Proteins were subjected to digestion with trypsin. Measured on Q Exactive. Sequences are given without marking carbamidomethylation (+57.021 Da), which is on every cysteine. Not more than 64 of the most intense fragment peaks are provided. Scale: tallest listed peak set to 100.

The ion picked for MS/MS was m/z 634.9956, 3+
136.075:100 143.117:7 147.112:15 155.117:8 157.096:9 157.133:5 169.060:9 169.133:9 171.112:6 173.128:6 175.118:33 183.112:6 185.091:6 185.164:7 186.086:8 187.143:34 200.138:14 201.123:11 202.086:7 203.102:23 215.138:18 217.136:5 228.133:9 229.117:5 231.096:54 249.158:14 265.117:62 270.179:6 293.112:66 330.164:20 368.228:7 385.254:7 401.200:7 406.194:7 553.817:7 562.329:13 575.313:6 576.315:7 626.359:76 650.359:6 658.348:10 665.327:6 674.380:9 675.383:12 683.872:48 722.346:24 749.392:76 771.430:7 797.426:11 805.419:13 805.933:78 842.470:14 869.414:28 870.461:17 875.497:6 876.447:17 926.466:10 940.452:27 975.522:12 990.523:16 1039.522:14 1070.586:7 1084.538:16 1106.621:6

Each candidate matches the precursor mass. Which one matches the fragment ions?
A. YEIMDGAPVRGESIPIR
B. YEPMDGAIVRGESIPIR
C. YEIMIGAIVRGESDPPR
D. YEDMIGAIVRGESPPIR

Pick A, YEIMDGAPVRGESIPIR.

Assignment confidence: very strong
Peak assignments: imm(Y) (136.08) | int. SI-CO (173.13) | y1 (175.12) | int. SI-H2O (183.11) | int. SI (201.12) | a2 (265.12) | b2 (293.11) | int. ESI (330.16) | y3-NH3 (368.23) | y3 (385.25) | b3 (406.19) | y10-NH3^2 (553.82) | y10^2 (562.33) | y12^2 (626.36) | y13^2 (683.87) | y14^2 (749.39) | y7 (771.43) | y15-NH3^2 (797.43) | y15^2 (805.93) | y16^2 (870.46) | y10-NH3 (1106.62)